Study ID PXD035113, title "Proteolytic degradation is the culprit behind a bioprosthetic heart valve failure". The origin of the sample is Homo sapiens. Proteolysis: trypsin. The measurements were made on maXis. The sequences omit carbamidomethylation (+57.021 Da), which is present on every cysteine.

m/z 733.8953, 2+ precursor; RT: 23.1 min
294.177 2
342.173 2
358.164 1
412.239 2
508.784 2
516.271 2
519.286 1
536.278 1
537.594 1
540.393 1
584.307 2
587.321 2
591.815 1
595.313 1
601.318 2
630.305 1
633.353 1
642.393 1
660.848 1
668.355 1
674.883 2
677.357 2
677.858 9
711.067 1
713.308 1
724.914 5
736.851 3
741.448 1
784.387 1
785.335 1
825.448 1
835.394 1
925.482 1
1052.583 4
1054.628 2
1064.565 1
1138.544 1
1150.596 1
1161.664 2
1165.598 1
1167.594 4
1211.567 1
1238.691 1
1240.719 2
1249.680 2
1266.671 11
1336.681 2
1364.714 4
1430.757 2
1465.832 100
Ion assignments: 1052.58 y9; 1167.59 y10; 584.31 y10^2; 1266.67 y11; 677.36 y12^2; 516.27 b5; 660.85 b12^2; 1150.60 y10-NH3; 1336.68 y12-NH3; 668.36 y12-H2O^2
Top candidate: ISVDTSKNQFSLK
Reliability: firm, 99%
Modifications: none; Chemical formula: C64H107N17O22; Calculated mass: 1465.7777 Da; Precursor mass error: -1.1 ppm; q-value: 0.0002